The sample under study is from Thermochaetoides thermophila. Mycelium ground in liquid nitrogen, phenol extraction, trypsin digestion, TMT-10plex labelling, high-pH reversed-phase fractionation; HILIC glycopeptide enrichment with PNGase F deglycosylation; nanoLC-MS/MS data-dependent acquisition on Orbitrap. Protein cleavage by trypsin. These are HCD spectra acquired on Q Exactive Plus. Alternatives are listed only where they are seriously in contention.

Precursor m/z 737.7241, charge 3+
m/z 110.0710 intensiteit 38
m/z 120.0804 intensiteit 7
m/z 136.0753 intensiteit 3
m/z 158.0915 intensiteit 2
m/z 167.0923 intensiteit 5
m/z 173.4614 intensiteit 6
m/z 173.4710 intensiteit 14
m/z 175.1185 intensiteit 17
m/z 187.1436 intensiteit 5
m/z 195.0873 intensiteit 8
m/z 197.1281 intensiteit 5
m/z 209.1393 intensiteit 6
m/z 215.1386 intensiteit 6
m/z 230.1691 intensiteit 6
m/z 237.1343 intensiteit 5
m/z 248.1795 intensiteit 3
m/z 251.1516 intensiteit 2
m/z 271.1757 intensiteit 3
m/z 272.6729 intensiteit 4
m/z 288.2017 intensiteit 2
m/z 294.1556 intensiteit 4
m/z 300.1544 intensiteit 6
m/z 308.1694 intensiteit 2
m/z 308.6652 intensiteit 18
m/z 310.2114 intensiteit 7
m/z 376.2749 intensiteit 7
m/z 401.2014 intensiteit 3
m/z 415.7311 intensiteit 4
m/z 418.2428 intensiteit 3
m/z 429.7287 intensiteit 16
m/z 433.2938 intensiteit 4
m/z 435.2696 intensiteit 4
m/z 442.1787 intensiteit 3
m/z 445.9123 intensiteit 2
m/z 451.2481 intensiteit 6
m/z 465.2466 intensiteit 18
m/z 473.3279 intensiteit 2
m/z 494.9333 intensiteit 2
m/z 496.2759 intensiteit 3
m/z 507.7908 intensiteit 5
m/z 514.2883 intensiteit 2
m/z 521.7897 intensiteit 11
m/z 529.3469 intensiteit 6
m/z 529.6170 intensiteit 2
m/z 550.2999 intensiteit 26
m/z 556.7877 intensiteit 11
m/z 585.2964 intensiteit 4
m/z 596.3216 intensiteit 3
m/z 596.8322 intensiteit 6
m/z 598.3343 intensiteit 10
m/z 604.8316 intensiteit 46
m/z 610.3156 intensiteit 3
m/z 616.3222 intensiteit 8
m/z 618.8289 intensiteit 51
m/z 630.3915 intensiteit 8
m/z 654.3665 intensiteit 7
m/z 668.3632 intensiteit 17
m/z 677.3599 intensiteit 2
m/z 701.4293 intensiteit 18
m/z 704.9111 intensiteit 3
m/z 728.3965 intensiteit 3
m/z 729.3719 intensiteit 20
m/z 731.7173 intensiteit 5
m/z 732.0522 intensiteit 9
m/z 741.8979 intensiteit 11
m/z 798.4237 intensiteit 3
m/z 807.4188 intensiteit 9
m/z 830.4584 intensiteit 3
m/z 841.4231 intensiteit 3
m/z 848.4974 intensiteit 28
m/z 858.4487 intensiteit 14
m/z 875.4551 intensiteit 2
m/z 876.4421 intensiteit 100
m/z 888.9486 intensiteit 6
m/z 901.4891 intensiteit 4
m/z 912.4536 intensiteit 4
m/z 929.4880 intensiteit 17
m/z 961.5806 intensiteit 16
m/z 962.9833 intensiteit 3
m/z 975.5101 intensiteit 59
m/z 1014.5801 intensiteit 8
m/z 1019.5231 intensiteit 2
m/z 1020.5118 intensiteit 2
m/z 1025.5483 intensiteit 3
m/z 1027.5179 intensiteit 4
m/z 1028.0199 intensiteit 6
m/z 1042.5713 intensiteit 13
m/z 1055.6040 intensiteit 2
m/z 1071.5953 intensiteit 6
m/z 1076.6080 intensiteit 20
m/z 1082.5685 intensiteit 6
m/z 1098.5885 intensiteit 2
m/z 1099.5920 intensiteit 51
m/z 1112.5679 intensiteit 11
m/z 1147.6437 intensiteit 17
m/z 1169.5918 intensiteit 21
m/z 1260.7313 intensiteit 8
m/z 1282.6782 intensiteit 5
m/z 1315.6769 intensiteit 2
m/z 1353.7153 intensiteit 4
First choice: [TMT6plex]-RDDLEALGHVFMYFLR
How sure: 0.99
Modifications: a TMT 6/10/11-plex tag on the N-terminus; Molecular formula: C99[13C]4H156N25[15N]O26S; Precursor error: -0.2 ppm; Intensity explained: 70%; Backbone bonds with an ion: 13 of 15; Organism: Chaetomium thermophilum; Measured neutral mass: 2210.150 Da
Annotated peaks: {"immonium H": 110.0710, "immonium F": 120.0804, "immonium Y": 136.0753, "y1-NH3": 158.0915, "internal GH-CO": 167.0923, "y1": 175.1185, "internal GH": 195.0873, "internal HV-CO": 209.1393, "intact tag": 230.1691, "internal HV": 237.1343, "b2 2+": 251.1516, "y2-NH3": 271.1757, "y2": 288.2017, "internal GHV": 294.1556, "b3-NH3 2+": 300.1544, "internal LGH": 308.1694, "b3 2+": 308.6652, "y3-NH3": 418.2428, "b5 2+": 429.7287, "y3": 435.2696, "internal FMY": 442.1787, "b6 2+": 465.2466, "b7 2+": 521.7897, "b8 2+": 550.2999, "y8 2+": 556.7877, "y9 2+": 585.2964, "y4": 598.3343, "b9-NH3 2+": 610.3156, "b3": 616.3222, "b9 2+": 618.8289, "b10 2+": 668.3632, "y11 2+": 677.3599, "y5": 729.3719, "parent-H2O 3+": 731.7173, "parent-NH3 3+": 732.0522, "b11 2+": 741.8979, "y13 2+": 798.4237, "b12 2+": 807.4188, "a5": 830.4584, "b5-NH3": 841.4231, "b5": 858.4487, "y6": 876.4421, "b13 2+": 888.9486, "a6": 901.4891, "b6-NH3": 912.4536, "b6": 929.4880, "y7": 975.5101, "a7": 1014.5801, "b7-NH3": 1025.5483, "b7": 1042.5713, "a8": 1071.5953, "b8-NH3": 1082.5685, "b8": 1099.5920, "y8": 1112.5679, "y9": 1169.5918, "y10": 1282.6782, "y11": 1353.7153}